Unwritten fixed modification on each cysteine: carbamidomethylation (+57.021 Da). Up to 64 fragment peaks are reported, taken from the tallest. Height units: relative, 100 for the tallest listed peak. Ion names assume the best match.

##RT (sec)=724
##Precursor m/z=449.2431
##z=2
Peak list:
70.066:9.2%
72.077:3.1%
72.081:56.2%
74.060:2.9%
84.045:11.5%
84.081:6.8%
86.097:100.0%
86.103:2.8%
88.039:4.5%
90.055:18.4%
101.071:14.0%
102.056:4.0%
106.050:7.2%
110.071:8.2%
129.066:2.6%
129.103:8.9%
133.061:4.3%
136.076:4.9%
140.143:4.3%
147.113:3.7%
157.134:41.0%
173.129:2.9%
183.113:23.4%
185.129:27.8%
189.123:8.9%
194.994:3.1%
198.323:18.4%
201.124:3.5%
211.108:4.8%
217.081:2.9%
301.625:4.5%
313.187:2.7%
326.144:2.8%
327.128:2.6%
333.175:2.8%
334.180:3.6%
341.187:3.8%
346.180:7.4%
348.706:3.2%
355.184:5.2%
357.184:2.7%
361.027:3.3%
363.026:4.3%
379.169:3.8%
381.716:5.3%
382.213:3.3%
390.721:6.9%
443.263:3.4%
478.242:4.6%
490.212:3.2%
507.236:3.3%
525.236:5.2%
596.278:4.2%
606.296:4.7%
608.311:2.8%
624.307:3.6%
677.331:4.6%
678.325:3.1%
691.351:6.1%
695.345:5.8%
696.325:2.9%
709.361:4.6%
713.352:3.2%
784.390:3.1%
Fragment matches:
86.10  L/I immonium
72.08  V immonium
157.13  a2
185.13  b2
183.11  TV-H2O internal
90.06  y1
101.07  Q immonium
84.05  Q-NH3 immonium
189.12  y2
110.07  H immonium
346.18  b7-H2O^2
691.35  b7-H2O
695.35  y7-H2O
355.18  b7^2
709.36  b7
201.12  TV internal
713.35  y7
784.39  y8
696.33  y7-NH3
74.06  T immonium
173.13  TV-CO internal
608.31  b6
313.19  b3
357.18  y7^2
Call: LAQGHTTVA
Conf.: near certain
Molecular formula: C38H64N12O13; Explained intensity: 66%; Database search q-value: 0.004

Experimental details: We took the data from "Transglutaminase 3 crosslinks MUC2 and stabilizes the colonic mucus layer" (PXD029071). Sample species: Mus musculus. Conditions of this sample: strain: C57BL/6N; material: colonic mucus, MUC2 gel band; genotype: wild type. The enzyme used for digestion was trypsin. MS instrument: Q Exactive HF | fragmentation: HCD.